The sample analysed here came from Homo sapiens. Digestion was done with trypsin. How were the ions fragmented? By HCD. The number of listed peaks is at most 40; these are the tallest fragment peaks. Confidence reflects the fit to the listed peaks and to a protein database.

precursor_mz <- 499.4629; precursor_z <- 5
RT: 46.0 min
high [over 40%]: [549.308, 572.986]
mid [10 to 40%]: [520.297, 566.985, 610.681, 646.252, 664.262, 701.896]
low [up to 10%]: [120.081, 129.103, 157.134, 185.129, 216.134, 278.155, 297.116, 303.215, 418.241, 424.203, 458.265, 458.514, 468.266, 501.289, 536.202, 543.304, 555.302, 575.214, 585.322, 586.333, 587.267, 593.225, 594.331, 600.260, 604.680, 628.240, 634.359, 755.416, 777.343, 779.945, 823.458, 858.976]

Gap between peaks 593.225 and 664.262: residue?
The difference is 71.037, which corresponds to alanine (A), residue mass 71.037.

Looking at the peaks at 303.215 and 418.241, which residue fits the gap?
The gap comes to 115.026. The residue that fits is aspartate (D), residue mass 115.027.

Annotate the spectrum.
immonium F	120.081
y1-18	129.103
internal AI-28	157.134
internal AI	185.129
internal SK	216.134
y4^2+	278.155
y2	303.215
y3	418.241
y12^3+	468.266
y13^3+	501.289
y14^3+	520.297
b5	536.202
y15^3+	549.308
y4	555.302
y16^3+	572.986
b6-18	575.214
y10-18^2+	585.322
b6	593.225
y10^2+	594.331
b7-64	600.260
y17^3+	610.681
y18^3+	634.359
b7-18	646.252
b7	664.262
y12^2+	701.896
y6	755.416
b8	777.343
y14^2+	779.945
y15^2+	823.458
y16^2+	858.976

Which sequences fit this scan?
SSVM(+15.99)DGAIASGVSKFATLSLHDRK
Chance of being right: 99%

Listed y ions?
y2, y3, y4, y6, y10, y12, y13, y14, y15, y16, y17 and y18.

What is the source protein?
WD repeat-containing protein 20 (WDR20, Q8TBZ3), residues 447 to 470.